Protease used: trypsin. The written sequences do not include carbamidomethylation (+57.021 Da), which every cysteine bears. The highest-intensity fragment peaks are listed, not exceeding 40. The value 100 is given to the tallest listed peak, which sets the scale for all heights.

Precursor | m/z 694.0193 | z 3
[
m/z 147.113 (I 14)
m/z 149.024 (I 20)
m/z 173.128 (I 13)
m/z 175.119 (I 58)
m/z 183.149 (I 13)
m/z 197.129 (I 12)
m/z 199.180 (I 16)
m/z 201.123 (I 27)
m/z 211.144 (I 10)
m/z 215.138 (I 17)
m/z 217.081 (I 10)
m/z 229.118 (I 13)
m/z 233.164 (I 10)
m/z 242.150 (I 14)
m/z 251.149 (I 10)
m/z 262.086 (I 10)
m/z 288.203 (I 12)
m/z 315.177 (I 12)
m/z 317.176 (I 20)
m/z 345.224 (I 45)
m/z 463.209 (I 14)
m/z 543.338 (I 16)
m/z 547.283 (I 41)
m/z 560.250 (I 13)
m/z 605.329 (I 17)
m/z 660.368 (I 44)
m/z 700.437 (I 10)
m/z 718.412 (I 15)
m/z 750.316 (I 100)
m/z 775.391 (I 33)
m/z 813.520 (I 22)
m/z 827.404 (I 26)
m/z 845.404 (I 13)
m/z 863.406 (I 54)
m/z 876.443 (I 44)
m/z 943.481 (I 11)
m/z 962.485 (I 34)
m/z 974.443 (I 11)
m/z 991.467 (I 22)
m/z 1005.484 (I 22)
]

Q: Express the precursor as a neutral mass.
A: 2079.036 Da [(m/z − 1.00728) × 3].

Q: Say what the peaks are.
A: 175.119 y1+, 288.203 y2+, 345.224 y3+, 547.283 y5+, 660.368 y6+, 775.391 y7+, 876.443 y8+, 1005.484 y9+, 605.329 b5+, 718.412 b6+, 962.485 b8+

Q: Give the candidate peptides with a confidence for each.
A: KTDFLIEDLETDLSDGLR (near certain)

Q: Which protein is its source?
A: Filamin-related (A0A5K4F659), residues 52 to 69 (other genes whose proteins hold it: 2).